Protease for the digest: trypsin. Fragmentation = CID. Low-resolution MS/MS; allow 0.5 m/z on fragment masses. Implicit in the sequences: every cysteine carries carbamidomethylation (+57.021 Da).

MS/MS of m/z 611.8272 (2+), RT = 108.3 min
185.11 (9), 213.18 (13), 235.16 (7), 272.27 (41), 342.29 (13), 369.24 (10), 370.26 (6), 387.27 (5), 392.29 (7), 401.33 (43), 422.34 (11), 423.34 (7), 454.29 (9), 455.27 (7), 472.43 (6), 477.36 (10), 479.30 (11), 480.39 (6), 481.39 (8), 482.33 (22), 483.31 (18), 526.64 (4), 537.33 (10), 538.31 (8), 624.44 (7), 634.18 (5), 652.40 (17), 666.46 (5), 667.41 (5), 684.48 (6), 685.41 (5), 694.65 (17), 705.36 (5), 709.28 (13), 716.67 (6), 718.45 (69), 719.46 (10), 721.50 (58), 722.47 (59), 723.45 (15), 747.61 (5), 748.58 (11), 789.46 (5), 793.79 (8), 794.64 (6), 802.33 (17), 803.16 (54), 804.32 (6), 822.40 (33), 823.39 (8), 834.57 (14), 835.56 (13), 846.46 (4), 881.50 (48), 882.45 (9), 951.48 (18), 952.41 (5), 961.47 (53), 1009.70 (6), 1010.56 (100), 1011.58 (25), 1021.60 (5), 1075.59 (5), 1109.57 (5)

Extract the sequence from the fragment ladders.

In neutral form, the 2+ precursor at m/z 611.8272 has a mass of 1221.640 Da.

y series, reading in from the C-terminus, initial value water plus a proton (19.018):
y2 272.27: +253.25 = a gap that may be P + R (this step gives no order)
y3 401.33: +129.06 = E
y? 718.45: +317.12 = a gap that may be M + W (this step gives no order)
y? 881.50: +163.05 = Y
y? 1010.56: +129.06 = E
y? 1109.57: +99.01 = V
Whole peptide (MH+) minus the last y ion: 113.08 = L/I

Take a proton (1.007) as the start and read the b series from the N-terminus:
b2 213.18: +212.17 = a gap that may be D + P, or L/I + V (this step gives no order)
b3 342.29: +129.11 = E
b5 652.40: +310.11 = a gap that may be F + Y, or M(+15.99) + Y (this step gives no order)
b6 709.28: +56.88 = G
b7 822.40: +113.12 = L/I
b8 951.48: +129.08 = E
Final b -> MH+ less water: 253.16 = a gap that may be P + R (this step gives no order)

Across the two ladders, b 652.40 to the complement of y 718.45: 147.20 = F

Reading, N- to C-terminus: LVEYFGLE(253.25 Da) (unresolved stretches are given as masses). L stands for leucine or isoleucine, which have the same mass.

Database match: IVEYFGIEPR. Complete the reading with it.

The gap of 253.25 is PR, calculated 253.154.
Total: 1221.639 Da calculated, 1221.640 Da from the precursor.

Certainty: 99%
Assigned peaks: 185.11 [a2] | 213.18 [b2] | 272.27 [y2] | 342.29 [b3] | 401.33 [y3] | 477.36 [a4] | 624.44 [a5] | 652.40 [b5] | 709.28 [b6] | 718.45 [y6] | 719.46 [y6 isotope] | 822.40 [b7] | 823.39 [b7 isotope] | 881.50 [y7] | 882.45 [y7 isotope] | 951.48 [b8] | 952.41 [b8 isotope] | 1010.56 [y8] | 1011.58 [y8 isotope] | 1109.57 [y9]